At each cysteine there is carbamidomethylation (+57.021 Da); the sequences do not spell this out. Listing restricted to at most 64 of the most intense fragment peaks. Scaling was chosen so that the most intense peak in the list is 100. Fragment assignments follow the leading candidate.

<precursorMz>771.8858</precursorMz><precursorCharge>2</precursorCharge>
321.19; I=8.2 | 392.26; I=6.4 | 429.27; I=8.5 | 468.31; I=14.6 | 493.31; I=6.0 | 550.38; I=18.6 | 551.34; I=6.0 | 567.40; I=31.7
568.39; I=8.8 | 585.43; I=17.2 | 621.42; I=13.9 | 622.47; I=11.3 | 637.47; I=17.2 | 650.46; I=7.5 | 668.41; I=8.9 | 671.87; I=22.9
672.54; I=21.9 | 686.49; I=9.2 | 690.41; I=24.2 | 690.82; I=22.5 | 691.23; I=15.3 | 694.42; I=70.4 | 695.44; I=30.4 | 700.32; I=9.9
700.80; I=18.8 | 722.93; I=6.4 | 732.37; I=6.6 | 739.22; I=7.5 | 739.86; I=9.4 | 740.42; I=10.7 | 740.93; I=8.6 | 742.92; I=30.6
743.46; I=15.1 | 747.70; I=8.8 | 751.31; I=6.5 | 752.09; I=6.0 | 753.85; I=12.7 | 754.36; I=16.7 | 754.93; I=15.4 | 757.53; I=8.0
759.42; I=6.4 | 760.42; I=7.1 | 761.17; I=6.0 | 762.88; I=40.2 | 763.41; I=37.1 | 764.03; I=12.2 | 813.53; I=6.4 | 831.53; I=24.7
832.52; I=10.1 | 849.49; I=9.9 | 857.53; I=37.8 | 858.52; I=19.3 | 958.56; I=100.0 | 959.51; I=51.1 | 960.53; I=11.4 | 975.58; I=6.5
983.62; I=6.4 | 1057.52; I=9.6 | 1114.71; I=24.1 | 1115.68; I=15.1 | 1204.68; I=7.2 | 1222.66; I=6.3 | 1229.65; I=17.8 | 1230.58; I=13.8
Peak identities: 321.19 [y3 +SSK], 392.26 [y4 +A], 493.31 [y5 +T], 550.38 [y6 +G], 637.47 [y7 +S], 694.42 [y8 +G], 857.53 [y9 +Y], 958.56 [y10 +T], 1057.52 [y11 +V], 1114.71 [y12 +G], 1229.65 [y13 +D], 671.87 [y14²⁺ +I], 585.43 [b6], 686.49 [b7 +T], 849.49 [b8 +Y], 1222.66 [b13], 468.31 [b5-H2O], 567.40 [b6-H2O], 668.41 [b7-H2O], 831.53 [b8-H2O], 975.58 [b10-H2O], 1204.68 [b13-H2O], 429.27 [b4 or y9²⁺], 762.88 [parent-H2O²⁺], 551.34 [y6 13C], 568.39 [b6-H2O 13C], 695.44 [y8 13C], 832.52 [b8-H2O 13C], 858.52 [y9 13C], 959.51 [y10 13C], 1115.68 [y12 13C], 1230.58 [y13 13C]
Proposed sequence: VTIDGVTYGSGTASSK
Confidence in the match: 0.99
Mass error: -0.2 ppm
Intensity explained: 62%
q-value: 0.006
Taxon: Homo sapiens
Stretches of unproven order: V1-T2, S14-K16

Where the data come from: The analysed material came from Homo sapiens. Sample conditions: material: DGCR8 protein gel band; genotype: control; extract: in-gel tryptic digest. Enzymatic digestion was performed using trypsin. How were the spectra acquired? On Orbitrap Fusion, using CID. Low-resolution MS/MS; allow 0.5 m/z on fragment masses.